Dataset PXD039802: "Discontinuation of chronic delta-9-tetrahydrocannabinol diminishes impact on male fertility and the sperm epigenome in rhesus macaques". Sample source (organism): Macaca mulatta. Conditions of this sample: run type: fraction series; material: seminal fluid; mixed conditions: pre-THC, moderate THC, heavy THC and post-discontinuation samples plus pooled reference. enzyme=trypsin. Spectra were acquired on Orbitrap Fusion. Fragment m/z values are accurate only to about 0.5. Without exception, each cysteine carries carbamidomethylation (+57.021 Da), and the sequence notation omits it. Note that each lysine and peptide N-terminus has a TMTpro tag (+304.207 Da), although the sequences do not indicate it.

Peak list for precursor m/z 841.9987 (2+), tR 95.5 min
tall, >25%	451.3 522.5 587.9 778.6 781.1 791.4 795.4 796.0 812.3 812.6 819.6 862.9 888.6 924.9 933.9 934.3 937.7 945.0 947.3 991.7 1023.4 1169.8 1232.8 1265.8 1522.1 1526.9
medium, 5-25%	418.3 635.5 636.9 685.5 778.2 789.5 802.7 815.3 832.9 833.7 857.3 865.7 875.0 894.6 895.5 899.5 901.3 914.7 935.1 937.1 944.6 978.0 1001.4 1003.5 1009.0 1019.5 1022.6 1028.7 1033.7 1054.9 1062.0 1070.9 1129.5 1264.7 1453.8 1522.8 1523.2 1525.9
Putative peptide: LANWVCLAK
How sure: 0.99
Runners-up: none
Modifications: only the fixed ones; Molecular formula: C65[13C]14H129N15[15N]4O18S; Theoretical neutral mass: 1681.9835 Da; Share of listed intensity explained: 19%; Bonds covered: 6 of 8; From protein: Lysozyme C (LYZ, P30201); Location: 43-51; Species: Macaca mulatta; Neutral mass: 1681.983 Da
Fragment annotation: 418.3 [b_1], 451.3 [y_1], 522.5 [y_2], 635.5 [y_3], 789.5 [b_4], 795.4 [y_4], 832.9 [parent-H2O^2+], 888.6 [b_5], 894.6 [y_5], 1232.8 [b_8], 1265.8 [y_8]